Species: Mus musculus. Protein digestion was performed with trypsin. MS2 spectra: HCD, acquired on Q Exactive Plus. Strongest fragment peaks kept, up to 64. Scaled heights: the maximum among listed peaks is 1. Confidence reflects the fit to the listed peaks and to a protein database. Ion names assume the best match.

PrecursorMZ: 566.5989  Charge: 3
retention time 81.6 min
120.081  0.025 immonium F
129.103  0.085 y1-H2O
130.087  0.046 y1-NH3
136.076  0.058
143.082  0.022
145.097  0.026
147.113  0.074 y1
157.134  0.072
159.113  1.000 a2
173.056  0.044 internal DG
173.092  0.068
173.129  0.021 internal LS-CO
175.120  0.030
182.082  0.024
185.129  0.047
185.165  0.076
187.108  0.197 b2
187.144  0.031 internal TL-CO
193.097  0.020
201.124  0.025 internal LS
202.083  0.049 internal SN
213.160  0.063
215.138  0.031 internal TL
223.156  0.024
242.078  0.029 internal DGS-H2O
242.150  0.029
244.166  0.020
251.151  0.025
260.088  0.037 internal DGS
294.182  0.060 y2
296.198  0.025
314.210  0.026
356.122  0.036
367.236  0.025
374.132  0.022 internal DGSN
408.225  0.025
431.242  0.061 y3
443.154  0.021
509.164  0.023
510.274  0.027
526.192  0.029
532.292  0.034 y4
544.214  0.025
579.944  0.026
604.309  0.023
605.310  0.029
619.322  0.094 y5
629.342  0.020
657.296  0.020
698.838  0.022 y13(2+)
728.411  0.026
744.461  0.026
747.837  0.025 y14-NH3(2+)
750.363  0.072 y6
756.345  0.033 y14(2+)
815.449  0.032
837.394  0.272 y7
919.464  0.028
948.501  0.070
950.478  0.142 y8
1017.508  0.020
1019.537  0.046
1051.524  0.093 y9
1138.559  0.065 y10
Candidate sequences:
1. SVDGSNSTLSMSTHFK (almost certain, 99%)
Modifications: none
Formula: C70H112N20O27S
Precursor mass error: +1.3 ppm
Backbone bonds with an ion: 12 of 15
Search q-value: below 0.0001
Protein match: Serine/threonine-protein kinase ATR (Atr, Q9JKK8)
Position in protein: 2223-2238
Precursor neutral mass: 1696.775 Da